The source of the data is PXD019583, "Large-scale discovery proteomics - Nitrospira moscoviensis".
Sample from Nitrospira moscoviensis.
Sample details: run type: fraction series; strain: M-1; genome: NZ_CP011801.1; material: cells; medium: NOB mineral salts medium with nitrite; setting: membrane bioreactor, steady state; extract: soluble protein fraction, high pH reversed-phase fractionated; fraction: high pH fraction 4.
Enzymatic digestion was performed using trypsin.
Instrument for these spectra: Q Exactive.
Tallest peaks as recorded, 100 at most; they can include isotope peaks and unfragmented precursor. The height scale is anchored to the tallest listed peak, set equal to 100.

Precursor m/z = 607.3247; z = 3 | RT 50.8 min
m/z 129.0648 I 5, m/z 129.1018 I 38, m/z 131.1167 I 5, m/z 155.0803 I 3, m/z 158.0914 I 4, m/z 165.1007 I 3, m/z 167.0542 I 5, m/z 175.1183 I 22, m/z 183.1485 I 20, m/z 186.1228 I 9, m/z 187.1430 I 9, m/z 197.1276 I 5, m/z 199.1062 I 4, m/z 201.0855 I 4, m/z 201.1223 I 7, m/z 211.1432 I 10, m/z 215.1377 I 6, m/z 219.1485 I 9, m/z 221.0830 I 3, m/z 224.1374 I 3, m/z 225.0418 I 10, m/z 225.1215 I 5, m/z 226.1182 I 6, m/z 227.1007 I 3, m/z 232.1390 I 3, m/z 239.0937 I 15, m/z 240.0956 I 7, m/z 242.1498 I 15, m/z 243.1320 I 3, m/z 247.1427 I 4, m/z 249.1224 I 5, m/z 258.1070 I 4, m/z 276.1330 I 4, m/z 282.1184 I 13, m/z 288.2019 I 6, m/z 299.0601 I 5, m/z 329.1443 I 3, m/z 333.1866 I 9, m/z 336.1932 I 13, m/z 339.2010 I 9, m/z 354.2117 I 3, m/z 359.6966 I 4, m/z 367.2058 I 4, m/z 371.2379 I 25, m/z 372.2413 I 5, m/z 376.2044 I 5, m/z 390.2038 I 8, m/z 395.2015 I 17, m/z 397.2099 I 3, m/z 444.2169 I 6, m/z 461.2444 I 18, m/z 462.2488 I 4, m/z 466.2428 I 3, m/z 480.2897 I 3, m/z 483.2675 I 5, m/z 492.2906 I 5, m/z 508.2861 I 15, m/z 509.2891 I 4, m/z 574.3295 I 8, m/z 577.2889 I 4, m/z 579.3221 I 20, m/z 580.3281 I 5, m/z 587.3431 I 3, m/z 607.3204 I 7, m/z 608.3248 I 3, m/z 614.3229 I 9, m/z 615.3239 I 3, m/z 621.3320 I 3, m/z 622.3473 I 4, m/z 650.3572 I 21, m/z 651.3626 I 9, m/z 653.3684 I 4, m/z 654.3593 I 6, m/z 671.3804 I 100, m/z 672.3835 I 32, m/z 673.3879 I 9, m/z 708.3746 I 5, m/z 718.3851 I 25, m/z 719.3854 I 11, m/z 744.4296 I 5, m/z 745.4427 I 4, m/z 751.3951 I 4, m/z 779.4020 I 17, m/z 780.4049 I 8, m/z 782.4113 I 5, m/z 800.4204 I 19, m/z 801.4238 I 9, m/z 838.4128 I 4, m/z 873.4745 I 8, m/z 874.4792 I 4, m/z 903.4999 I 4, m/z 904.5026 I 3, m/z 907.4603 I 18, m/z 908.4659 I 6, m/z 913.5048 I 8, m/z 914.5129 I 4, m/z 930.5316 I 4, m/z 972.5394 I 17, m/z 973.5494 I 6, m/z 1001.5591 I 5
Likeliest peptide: SGHLLAAEQLEPIQSAR (very high)
Modified residues: none; Calculated mass: 1818.9588 Da; Explained intensity: 61%; Backbone bonds with an ion: 13 of 16; From protein: YCII-related domain-containing protein (NITMOv2_0940, A0A0K2G928); Residues: 81-97; Precursor neutral mass: 1818.952 Da
Annotation: 158.0914 y1-NH3 | 175.1183 y1 | 183.1485 internal-PI-CO | 199.1062 internal-EP-CO | 201.0855 internal-AE | 211.1432 internal-PI | 215.1377 internal-LE-CO | 225.1215 internal-LE-H2O | 227.1007 internal-EP | 240.0956 internal-EQ-H2O | 242.1498 internal-QL | 243.1320 internal-LE | 258.1070 internal-EQ | 282.1184 b3 | 329.1443 internal-AEQ | 333.1866 y3 | 336.1932 y6(2+) | 339.2010 internal-PIQ | 367.2058 a4 | 390.2038 b8(2+) | 395.2015 b4 | 444.2169 y4-NH3 | 461.2444 y4 | 462.2488 y4 isotope | 480.2897 a5 | 508.2861 b5 | 509.2891 b5 isotope | 574.3295 y5 | 577.2889 y10-NH3(2+) | 579.3221 b6 | 580.3281 b6 isotope | 607.3204 precursor(3+) | 650.3572 b7 | 651.3626 b7 isotope | 653.3684 y6-H2O | 654.3593 y6-NH3 | 671.3804 y6 | 672.3835 y6 isotope | 673.3879 y6 2nd isotope | 779.4020 b8 | 780.4049 b8 isotope | 782.4113 y7-H2O | 800.4204 y7 | 801.4238 y7 isotope | 907.4603 b9 | 908.4659 b9 isotope | 913.5048 y8 | 914.5129 y8 isotope